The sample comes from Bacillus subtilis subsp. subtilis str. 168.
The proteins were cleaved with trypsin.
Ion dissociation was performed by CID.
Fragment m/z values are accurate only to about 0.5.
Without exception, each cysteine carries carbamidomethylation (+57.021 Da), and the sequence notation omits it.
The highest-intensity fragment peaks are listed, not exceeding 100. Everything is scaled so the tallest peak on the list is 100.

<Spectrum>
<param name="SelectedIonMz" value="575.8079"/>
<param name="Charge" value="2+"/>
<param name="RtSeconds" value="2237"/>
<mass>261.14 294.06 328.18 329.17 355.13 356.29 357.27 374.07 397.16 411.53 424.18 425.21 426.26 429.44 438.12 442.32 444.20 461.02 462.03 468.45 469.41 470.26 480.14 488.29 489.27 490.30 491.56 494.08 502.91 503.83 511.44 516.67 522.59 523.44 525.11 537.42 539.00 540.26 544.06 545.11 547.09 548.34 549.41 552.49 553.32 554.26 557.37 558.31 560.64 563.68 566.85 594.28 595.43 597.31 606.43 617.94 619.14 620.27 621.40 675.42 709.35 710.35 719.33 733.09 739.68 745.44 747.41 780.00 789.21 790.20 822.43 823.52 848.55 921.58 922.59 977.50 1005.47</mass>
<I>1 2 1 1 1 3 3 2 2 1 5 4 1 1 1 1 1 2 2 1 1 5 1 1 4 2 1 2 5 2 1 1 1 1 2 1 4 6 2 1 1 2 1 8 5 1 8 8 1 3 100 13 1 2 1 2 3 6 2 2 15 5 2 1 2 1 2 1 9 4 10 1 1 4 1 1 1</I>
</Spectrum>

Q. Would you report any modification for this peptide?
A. None to report.

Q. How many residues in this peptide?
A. It has 11 residues.

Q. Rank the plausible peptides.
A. QTVLDGLYGGK
Est. probability: 0.99

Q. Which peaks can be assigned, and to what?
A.
- 540.26: b5-17
- 557.37: b5
- 566.85: parent-18^2
- 594.28: y6
- 595.43: y6 isotope
- 709.35: y7
- 822.43: y8
- 823.52: y8 isotope
- 921.58: y9
- 922.59: y9 isotope

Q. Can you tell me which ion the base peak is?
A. The m/z 566.85 peak is parent-18^2, meaning the whole peptide after loss of water.